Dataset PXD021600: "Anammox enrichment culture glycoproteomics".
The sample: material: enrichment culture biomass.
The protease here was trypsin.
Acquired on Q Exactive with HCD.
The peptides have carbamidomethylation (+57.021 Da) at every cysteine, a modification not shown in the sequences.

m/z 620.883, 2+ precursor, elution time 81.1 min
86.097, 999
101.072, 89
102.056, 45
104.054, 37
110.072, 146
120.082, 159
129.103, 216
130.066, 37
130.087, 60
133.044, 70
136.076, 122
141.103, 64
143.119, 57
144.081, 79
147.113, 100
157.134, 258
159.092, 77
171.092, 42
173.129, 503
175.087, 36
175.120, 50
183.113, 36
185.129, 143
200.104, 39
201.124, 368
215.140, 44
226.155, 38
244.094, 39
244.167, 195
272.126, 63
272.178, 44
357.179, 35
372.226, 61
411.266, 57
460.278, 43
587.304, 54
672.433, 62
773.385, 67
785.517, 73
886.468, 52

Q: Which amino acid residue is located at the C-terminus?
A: K, that is, lysine.

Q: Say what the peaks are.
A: 147.113: y1 +K; 244.167: y2 +P; 672.433: y6; 785.517: y7 +L; 185.129: b2 +LA; 357.179: b4 +DG; 129.103: y1-H2O; 130.087: y1-NH3; 226.155: y2-H2O; 157.134: a2; 215.140: internal-LT; 244.094: internal-ADG; 272.126: internal-DGV; 86.097: imm. L/I

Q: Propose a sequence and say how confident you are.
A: LADGVLTLTLPK, probability 0.99

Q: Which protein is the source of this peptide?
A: SHSP domain-containing protein (KsCSTR_24870, Q1Q418, Kuenenia stuttgartiensis), residues 113 to 124.

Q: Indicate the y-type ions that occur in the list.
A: y1, y2, y6 and y7.

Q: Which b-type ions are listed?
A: b2 and b4.